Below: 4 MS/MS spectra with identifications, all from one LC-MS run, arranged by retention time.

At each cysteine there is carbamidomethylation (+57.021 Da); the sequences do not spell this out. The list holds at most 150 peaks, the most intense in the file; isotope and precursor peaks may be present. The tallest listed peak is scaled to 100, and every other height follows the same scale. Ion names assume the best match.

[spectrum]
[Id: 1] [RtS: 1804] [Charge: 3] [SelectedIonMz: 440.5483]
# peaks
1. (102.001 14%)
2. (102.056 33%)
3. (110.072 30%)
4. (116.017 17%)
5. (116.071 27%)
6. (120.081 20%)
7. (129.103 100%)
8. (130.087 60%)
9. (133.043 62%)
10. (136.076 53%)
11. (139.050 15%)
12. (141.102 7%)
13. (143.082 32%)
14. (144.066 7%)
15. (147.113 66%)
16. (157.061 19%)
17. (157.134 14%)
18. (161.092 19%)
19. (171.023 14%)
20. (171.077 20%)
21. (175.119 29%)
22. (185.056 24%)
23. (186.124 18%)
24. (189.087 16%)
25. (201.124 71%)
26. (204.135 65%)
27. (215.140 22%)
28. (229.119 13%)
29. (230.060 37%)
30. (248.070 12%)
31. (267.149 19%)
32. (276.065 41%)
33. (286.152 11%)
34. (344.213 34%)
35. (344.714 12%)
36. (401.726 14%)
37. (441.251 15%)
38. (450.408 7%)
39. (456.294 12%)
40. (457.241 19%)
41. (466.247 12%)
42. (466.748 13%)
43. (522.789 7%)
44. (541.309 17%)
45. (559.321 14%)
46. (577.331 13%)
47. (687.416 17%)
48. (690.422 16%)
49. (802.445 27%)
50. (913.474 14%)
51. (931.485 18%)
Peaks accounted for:
- immonium E, 102.056
- y(1)-H2O+, 129.103
- y(1)-NH3+, 130.087
- a(1)+, 133.043
- y(1)+, 147.113
- y(2)-H2O+, 186.124
- y(2)+, 204.135
- a(2)+, 248.070
- b(2)+, 276.065
- y(6)++, 344.213
- y(6)++ 13C, 344.714
- y(7)++, 401.726
- y(8)-H2O++, 457.241
- y(8)++, 466.247
- y(8)++ 13C, 466.748
- y(9)++, 522.789
- y(6)+, 687.416
- y(7)+, 802.445
- y(8)-H2O+, 913.474
- y(8)+, 931.485
Candidate: CDLEDERVVGK
Conf.: 99%
Not ruled out: n/a
Elemental formula: C53H90N16O21S | Calculated monoisotopic mass: 1318.6187 Da | Share of listed intensity explained: 50% | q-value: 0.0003

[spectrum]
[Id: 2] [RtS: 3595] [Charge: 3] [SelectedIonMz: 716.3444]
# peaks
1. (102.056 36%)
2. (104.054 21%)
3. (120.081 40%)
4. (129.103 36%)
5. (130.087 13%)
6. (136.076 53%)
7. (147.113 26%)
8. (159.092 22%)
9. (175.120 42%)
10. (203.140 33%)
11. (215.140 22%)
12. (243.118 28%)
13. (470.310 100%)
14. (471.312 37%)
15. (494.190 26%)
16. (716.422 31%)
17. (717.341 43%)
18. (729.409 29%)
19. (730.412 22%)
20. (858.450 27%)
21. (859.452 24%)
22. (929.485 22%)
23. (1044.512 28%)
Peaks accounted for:
- a(1)+, 102.056
- immonium M, 104.054
- y(1)+, 175.120
- y(4)+, 470.310
- y(4)+ 13C, 471.312
- y(6)+, 729.409
- y(6)+ 13C, 730.412
- y(7)+, 858.450
- y(7)+ 13C, 859.452
- y(8)+, 929.485
- y(9)+, 1044.512
Candidate: EPDSTVTMELDAECVPVVR
Conf.: 90%
Not ruled out: n/a
Elemental formula: C89H147N23O34S2 | Calculated monoisotopic mass: 2145.9922 Da | Share of listed intensity explained: 51% | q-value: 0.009 | Protein: Galectin-3-binding protein (LGALS3BP, A0A3Q2I8H8)

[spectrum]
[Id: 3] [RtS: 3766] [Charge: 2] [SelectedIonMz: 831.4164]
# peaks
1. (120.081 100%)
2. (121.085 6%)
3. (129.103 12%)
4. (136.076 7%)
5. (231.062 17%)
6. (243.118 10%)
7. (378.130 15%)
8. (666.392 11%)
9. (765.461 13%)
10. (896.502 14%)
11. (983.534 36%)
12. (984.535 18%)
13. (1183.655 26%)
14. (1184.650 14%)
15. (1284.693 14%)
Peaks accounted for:
- immonium F, 120.081
- immonium F 13C, 121.085
- y(1)-H2O+, 129.103
- immonium Y, 136.076
- b(2)+, 231.062
- b(3)+, 378.130
- y(5)+, 666.392
- y(6)+, 765.461
- y(7)+, 896.502
- y(8)+, 983.534
- y(8)+ 13C, 984.535
- y(10)+, 1183.655
- y(10)+ 13C, 1184.650
- y(11)+, 1284.693
Candidate: DDFTSLSMVLYSRK
Conf.: 99%
Not ruled out: n/a
Elemental formula: C73H116N18O24S | Calculated monoisotopic mass: 1660.8131 Da | Share of listed intensity explained: 97% | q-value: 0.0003 | Protein: Vitamin D-binding protein (GC, F6T0P6)

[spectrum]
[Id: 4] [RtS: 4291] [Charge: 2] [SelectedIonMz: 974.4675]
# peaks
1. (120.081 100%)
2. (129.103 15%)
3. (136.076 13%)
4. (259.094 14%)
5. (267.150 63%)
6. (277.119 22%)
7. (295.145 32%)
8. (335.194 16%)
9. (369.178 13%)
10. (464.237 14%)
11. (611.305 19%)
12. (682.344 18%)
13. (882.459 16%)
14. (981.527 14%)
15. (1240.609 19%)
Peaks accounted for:
- immonium F, 120.081
- y(1)-H2O+, 129.103
- internal-EE, 259.094
- a(2)+, 267.150
- internal-FE, 277.119
- b(2)+, 295.145
- y(3)+, 335.194
- y(4)+, 464.237
- y(5)+, 611.305
- y(6)+, 682.344
- y(8)+, 882.459
- y(9)+, 981.527
Candidate: FFEEGVEEVSLAFESTK
Conf.: 90%
Not ruled out: n/a
Elemental formula: C89H130N18O31 | Calculated monoisotopic mass: 1946.9149 Da | Share of listed intensity explained: 88% | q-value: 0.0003 | Protein: Apolipoprotein B (APOB, A0A3Q2HRX3)

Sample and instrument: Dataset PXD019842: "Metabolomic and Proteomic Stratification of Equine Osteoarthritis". In terms of species, the sample is from Equus caballus. Sample details: material: synovial fluid; extract: ProteoMiner depleted. The protease used was trypsin. Instrument = Q Exactive.